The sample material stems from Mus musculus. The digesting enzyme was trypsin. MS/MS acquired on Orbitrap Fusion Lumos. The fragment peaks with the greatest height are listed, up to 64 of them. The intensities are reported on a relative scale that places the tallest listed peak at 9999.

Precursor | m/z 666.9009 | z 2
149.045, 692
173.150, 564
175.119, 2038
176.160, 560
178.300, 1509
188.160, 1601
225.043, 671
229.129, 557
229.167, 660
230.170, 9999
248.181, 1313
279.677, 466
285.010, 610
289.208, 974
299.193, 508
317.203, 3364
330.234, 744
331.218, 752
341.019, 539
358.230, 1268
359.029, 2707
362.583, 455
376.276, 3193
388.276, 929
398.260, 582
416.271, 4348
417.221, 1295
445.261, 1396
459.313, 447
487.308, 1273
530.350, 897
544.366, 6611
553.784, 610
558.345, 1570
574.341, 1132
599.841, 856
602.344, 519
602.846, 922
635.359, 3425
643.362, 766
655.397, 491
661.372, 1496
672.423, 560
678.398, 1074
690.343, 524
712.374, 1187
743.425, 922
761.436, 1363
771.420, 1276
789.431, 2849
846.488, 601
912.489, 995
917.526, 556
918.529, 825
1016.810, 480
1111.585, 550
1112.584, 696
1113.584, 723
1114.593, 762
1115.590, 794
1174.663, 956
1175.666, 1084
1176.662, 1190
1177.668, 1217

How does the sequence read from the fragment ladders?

The precursor sits at m/z 666.9009 with charge 2+, so the neutral mass is 1331.787 Da.

y series, read from the C-terminus, starting from water plus a proton (19.018):
y1 376.276: +357.258 = K(+229.16)
y3 544.366: +168.090 = a gap that may be A + P (this step gives no order)
y4 672.423: +128.057 = Q
y6 846.488: +174.065 = possibly S + S
y7 917.526: +71.038 = A
Subtracting the last y ion from MH+: 415.27 = a gap that may be S + V, after taking off the terminal +229.16 (this step gives no order)

With a proton (1.007) as the starting point, the b ladder from the N-terminus reads:
b1 317.203: +316.196 = S with the terminal +229.16
b2 416.271: +99.068 = V
b3 487.308: +71.037 = A
b4 574.341: +87.033 = S
b5 661.372: +87.031 = S
b6 789.431: +128.059 = Q
Difference between MH+ less water and the last b ion: 525.35 = a stretch of undetermined residues

Sequence with mass gaps: [TMT6plex]-SVASSQ(168.090 Da)K[TMT6plex].

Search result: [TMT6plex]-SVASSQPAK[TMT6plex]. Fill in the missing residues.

The gap of 168.090 is PA, calculated 168.090.
The whole peptide comes to 1331.781 Da, against 1331.787 measured.

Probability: 99%
Peak labels:
y_1: 376.276
y_3: 544.366
y_4: 672.423
y_6: 846.488
y_7: 917.526
b_1: 317.203
b_2: 416.271
b_3: 487.308
b_4: 574.341
b_5: 661.372
b_6: 789.431
y_4-NH3: 655.397
b_2-H2O: 398.260
b_5-H2O: 643.362
b_6-H2O: 771.420
a_1: 289.208
a_2: 388.276
a_3: 459.313
a_6: 761.436
whole tag: 230.170